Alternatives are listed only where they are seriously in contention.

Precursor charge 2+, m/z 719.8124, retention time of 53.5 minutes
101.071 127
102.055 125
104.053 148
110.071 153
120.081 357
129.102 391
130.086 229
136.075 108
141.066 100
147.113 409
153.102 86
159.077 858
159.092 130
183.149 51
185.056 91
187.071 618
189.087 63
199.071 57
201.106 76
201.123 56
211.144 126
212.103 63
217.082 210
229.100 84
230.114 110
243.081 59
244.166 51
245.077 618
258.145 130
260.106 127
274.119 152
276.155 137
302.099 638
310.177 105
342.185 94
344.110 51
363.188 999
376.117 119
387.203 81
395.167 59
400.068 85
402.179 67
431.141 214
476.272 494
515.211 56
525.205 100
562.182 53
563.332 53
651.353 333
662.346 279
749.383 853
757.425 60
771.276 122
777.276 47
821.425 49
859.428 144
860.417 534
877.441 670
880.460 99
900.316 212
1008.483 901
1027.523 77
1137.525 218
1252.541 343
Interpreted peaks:
- 147.11: y1
- 276.16: y2
- 363.19: y3
- 476.27: y4
- 662.35: y5
- 749.38: y6
- 877.44: y7
- 1008.48: y8
- 1137.53: y9
- 1252.54: y10
- 187.07: b2
- 302.10: b3
- 431.14: b4
- 562.18: b5
- 777.28: b7
- 129.10: y1-H2O
- 130.09: y1-NH3
- 258.15: y2-H2O
- 859.43: y7-H2O
- 860.42: y7-NH3
- 159.08: a2
- 189.09: internal SE-CO
- 199.07: internal SE-H2O
- 201.12: internal IS
- 217.08: internal SE
- 245.08: internal DE
- 260.11: internal MQ
- 274.12: internal SW
- 376.12: internal DEM
- 387.20: internal SWI
- 402.18: internal QSW
- 101.07: imm(Q)
- 102.06: imm(E)
- 104.05: imm(M)
- 159.09: imm(W)
Best hit: DADEMQSWISEK
P(correct): 0.99
PTMs: none; Monoisotopic mass: 1437.6082 Da; Mass error: +1.4 ppm; From protein: Spectrin alpha chain (A0A5K4F8H0); Position in protein: 583-594; Measured neutral mass: 1437.610 Da; Stretches of unproven order: D1-A2
Probable co-eluting peptide: SGHNEMDEPMFTQPLMYK (3+), giving y2 310.18, b5 525.21, y5 651.35, b7 771.28, y7 880.46, b8 900.32, y8 1027.52

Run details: Taxonomy: Schistosoma mansoni. Sample conditions: material: esophageal fragment; time: adult, 45 days after mouse infection. Enzyme: trypsin.